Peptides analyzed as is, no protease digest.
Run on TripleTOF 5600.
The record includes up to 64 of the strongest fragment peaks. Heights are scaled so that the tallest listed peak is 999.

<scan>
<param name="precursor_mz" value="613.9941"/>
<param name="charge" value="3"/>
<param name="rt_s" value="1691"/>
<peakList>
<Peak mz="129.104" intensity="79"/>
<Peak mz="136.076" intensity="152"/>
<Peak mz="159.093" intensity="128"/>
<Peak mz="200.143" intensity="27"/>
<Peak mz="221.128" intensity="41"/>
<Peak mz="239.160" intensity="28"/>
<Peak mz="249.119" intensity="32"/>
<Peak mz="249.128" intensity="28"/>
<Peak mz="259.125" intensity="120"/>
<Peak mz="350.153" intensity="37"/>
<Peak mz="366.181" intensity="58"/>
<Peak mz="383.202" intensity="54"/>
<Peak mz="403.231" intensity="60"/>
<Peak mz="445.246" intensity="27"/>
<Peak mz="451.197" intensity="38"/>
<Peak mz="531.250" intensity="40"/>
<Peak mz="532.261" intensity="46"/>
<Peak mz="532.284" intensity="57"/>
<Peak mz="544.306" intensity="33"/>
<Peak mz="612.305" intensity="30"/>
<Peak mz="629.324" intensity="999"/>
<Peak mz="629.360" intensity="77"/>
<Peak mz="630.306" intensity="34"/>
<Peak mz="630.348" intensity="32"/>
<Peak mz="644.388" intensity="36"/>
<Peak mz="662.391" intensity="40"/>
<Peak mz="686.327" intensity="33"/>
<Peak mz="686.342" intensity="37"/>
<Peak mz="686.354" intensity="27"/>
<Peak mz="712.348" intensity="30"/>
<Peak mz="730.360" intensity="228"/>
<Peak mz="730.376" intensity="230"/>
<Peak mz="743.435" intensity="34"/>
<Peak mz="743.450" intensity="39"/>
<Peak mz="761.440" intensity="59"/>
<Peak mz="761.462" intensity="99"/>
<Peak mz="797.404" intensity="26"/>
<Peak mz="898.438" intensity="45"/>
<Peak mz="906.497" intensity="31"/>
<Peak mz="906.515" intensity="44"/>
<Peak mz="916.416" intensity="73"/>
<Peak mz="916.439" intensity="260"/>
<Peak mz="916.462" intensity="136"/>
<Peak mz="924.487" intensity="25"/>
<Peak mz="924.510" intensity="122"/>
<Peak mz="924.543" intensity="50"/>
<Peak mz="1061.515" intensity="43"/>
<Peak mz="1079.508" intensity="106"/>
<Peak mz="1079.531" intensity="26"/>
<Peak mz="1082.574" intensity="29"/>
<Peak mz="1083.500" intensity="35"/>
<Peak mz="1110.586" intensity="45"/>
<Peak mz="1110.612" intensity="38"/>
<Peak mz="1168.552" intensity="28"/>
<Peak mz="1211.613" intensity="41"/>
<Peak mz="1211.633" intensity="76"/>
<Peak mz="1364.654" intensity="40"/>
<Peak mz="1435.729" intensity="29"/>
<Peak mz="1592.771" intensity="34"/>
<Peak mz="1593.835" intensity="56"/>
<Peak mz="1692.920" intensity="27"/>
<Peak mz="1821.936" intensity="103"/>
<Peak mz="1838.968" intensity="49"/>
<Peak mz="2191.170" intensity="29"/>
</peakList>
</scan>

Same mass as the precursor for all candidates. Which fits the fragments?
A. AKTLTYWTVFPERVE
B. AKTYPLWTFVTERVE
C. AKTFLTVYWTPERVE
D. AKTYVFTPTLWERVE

The answer is C.

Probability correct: 98%
Peak annotations:
- imm Y, 136.076
- imm W, 159.093
- b2, 200.143
- internal-YW, 350.153
- internal-PER, 383.202
- y3, 403.231
- internal-YWT, 451.197
- y8-H2O(2+), 531.250
- b5-NH3, 544.306
- y5-NH3, 612.305
- y5, 629.324
- b6-H2O, 644.388
- b6, 662.391
- y6, 730.376
- b7-H2O, 743.450
- b7, 761.462
- y7-H2O, 898.438
- b8-H2O, 906.515
- y7, 916.462
- b8, 924.510
- y8-H2O, 1061.515
- y8, 1079.508
- b9, 1110.586
- b10, 1211.633
- b13, 1593.835
- b14, 1692.920